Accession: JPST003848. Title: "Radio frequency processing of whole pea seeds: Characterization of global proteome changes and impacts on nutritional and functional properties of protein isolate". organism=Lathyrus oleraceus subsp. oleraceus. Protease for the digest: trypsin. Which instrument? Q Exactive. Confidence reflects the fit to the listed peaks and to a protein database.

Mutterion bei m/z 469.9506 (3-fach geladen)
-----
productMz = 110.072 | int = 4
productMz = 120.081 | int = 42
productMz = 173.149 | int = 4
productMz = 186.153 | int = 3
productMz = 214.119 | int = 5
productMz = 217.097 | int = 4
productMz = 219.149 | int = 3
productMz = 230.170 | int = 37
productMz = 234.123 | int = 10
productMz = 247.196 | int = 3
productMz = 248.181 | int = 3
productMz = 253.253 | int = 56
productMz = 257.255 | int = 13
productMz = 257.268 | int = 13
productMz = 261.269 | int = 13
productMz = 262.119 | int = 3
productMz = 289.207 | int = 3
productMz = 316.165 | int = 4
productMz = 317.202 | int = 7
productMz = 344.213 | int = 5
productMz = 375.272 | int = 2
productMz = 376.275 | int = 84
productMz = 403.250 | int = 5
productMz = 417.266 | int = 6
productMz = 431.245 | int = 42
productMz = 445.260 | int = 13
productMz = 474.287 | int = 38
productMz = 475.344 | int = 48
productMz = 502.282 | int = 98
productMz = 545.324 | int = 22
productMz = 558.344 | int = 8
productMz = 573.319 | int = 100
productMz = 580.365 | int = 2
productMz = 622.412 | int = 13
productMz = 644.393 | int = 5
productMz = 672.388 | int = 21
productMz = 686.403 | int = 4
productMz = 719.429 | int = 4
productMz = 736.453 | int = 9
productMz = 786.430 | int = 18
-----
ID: (tmt)-SNAAVNFVK(tmt)
Est. probability: 0.99
Chemical formula: C58[13C]8H108N14[15N]2O17; Monoisotopic mass: 1406.8287 Da; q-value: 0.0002; Observed mass: 1406.830 Da
Annotation: Imm-F at 120.081, int VN at 214.119, whole tag at 230.170, int NF-CO at 234.123, int NF at 262.119, a1 at 289.207, b1 at 317.202, y1 at 376.275, a2 at 403.250, b2 at 431.245, a3 at 474.287, y2 at 475.344, b3 at 502.282, a4 at 545.324, b4 at 573.319, y3 at 622.412, a5 at 644.393, b5 at 672.388, y4-NH3 at 719.429, y4 at 736.453, b6 at 786.430